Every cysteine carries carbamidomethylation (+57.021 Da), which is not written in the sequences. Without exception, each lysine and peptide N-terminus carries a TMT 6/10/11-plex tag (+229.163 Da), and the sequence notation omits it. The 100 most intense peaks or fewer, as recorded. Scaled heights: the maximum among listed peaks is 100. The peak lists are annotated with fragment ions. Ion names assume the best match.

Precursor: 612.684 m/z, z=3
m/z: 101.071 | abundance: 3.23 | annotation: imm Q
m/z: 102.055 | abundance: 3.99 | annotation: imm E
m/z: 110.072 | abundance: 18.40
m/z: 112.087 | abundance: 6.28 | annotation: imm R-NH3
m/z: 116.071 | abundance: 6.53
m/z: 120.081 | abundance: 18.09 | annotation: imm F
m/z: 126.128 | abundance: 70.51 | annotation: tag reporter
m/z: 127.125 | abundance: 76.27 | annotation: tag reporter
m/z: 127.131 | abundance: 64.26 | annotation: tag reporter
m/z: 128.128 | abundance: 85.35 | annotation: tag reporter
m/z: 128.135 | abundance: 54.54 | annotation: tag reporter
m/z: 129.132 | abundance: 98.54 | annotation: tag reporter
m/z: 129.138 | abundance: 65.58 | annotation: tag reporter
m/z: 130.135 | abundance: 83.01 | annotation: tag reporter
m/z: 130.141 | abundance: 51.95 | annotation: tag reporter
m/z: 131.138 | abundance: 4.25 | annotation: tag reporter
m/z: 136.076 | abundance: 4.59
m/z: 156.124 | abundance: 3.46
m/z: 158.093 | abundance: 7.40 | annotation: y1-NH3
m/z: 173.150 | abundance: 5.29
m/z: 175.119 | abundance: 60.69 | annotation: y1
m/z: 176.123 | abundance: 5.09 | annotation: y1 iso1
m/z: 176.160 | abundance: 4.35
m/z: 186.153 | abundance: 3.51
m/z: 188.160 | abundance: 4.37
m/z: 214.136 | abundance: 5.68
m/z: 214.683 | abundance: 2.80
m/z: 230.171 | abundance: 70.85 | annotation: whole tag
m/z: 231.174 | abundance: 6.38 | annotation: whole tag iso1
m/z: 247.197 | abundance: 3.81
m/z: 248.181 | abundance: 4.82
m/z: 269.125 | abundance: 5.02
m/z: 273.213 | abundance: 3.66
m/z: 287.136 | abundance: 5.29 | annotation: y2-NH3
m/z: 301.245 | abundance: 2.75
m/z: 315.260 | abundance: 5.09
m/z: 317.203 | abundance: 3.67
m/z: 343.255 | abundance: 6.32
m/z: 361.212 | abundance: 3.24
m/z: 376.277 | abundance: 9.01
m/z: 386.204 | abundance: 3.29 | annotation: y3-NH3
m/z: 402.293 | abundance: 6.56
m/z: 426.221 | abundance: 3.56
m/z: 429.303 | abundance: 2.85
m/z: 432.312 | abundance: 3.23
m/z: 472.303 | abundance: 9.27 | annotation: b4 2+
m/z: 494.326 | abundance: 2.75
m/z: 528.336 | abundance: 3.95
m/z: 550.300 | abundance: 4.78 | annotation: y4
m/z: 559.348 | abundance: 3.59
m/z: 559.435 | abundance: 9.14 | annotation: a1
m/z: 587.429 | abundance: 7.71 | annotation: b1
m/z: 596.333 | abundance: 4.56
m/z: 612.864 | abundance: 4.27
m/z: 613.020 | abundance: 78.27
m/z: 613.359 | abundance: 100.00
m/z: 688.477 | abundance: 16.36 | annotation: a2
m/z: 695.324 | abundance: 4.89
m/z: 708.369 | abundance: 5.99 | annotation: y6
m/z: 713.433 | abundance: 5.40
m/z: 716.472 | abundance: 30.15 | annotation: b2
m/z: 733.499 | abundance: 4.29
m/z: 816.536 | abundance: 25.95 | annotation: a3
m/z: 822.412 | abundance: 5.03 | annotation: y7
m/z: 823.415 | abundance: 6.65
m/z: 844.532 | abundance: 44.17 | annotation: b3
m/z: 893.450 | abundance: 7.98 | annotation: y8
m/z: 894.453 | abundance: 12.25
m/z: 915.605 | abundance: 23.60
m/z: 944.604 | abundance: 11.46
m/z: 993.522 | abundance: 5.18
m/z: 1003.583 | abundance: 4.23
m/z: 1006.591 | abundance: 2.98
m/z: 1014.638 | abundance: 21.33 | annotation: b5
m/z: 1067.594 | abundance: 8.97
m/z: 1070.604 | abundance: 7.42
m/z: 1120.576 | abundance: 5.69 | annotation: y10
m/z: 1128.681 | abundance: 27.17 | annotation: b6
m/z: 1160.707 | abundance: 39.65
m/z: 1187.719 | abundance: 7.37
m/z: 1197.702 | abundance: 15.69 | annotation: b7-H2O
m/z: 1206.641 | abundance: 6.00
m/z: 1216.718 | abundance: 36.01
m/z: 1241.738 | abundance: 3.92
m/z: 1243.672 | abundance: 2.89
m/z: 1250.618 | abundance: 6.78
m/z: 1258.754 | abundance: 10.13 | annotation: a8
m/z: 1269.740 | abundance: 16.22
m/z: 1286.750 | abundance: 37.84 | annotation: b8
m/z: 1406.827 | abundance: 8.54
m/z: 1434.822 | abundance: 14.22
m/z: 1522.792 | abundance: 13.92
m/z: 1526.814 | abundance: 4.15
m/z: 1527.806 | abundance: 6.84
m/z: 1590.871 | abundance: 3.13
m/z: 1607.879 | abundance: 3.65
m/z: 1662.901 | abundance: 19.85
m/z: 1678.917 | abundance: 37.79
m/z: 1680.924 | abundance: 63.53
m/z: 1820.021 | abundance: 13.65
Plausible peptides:
#1 KEQVANSAFVER: very strong
Formula: C75[13C]8H136N20[15N]2O24
Theoretical neutral mass: 1835.0307 Da
Explained intensity: 61%
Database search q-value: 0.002
Precursor neutral mass: 1835.030 Da
Stretches of unproven order: S7-A8, F9-E11

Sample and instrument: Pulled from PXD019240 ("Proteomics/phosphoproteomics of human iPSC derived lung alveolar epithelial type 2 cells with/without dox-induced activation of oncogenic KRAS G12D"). The analysed material came from Homo sapiens. Sample conditions: strain: iPSC line with NKX2-1 GFP and SFTPC tdTomato reporters; material: iPSC-derived alveolar epithelial type 2 cells; genotype: doxycycline-inducible KRAS G12D in AAVS1; extract: whole proteome; tmt mix: doxycycline vs vehicle. Proteins were subjected to digestion with trypsin. What were the spectra measured on? Q Exactive HF-X. The peak lists were processed by MaxQuant, which moves fragments of known charge to their 1+ m/z.